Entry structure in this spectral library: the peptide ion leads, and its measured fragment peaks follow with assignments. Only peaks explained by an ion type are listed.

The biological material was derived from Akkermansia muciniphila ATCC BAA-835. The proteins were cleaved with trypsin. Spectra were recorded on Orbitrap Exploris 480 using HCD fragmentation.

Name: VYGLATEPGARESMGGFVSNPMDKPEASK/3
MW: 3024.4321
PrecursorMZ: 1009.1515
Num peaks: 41
129.1021 5 y1-H2O
136.0754 30 Imm-Y
234.1451 6 y2
235.1441 53 a2
263.1391 27 b2
305.1822 7 y3
320.1601 71 b3
334.1760 10 int(YGL)
344.1255 6 int(PMD)
391.1981 6 int(GFVS)
405.2491 17 a4
433.2466 9 b4
472.2238 9 int(PMDK)
476.2880 12 a5
501.7505 18 y9²⁺
504.2809 8 b5
531.2772 45 y5
558.7717 7 y10²⁺
587.3251 7 b6-H2O
602.2866 10 y11²⁺
659.3718 37 y6
716.3646 12 b7-H2O
734.3727 8 b7
774.3993 8 y7
862.4108 5 b17²⁺
862.9116 7 b17²⁺ iso1
903.4238 6 b18-NH3²⁺
1002.4920 48 y9
1116.5361 13 y10
1138.0319 12 y22-NH3²⁺
1146.5483 45 y22²⁺
1147.0444 100 y22²⁺ iso1
1202.5507 6 y23-NH3²⁺
1203.5681 25 y11
1211.0638 9 y23²⁺
1211.5662 22 y23²⁺ iso1
1253.0825 6 y24-NH3²⁺
1253.5732 11 y24-NH3²⁺ iso1
1261.5922 22 y24²⁺
1297.1121 22 y25²⁺
1382.1700 16 y27²⁺
Estimated confidence: 99%